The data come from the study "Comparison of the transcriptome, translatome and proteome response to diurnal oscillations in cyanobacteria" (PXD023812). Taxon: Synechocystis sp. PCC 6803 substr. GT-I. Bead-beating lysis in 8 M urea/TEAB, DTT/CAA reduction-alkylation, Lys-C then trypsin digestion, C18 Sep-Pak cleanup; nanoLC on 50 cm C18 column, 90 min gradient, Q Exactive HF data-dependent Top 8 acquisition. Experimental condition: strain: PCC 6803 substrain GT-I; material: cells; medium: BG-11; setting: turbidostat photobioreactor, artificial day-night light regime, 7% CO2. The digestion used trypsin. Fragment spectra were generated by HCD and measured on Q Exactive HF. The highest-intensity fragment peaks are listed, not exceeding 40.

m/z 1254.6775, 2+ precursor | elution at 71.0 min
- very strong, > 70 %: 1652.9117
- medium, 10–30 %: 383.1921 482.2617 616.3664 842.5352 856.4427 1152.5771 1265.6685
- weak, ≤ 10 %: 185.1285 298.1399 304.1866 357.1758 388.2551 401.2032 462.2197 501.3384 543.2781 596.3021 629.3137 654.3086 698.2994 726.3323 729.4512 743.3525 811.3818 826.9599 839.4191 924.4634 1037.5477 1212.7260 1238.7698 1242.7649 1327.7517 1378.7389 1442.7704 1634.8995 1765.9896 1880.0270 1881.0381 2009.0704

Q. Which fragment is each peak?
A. y3 +IQK = 388.26 | y4 +I = 501.34 | y5 +D = 616.37 | y6 +L = 729.45 | y7 +L = 842.54 | y10 +QEI = 1212.73 | y11 +D = 1327.75 | y12 +D = 1442.77 | y14 +PL = 1652.91 | y14++ = 826.96 | y15 +L = 1765.99 | y16 +N = 1880.03 | y17 +E = 2009.07 | b2 +AI = 185.13 | b4 +ES = 401.20 | b6 +VE = 629.31 | b7 +N = 743.35 | b8 +L = 856.44 | y14-H2O = 1634.90 | b4-H2O = 383.19 | b5-H2O = 482.26 | b7-NH3 = 726.33 | b8-NH3 = 839.42 | int(ENL) = 357.18 | int(PLDDQE) = 698.30 | y16 isotope = 1881.04

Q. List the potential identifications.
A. AIESVENLPLDDQEILLDIIQK - very high, 99%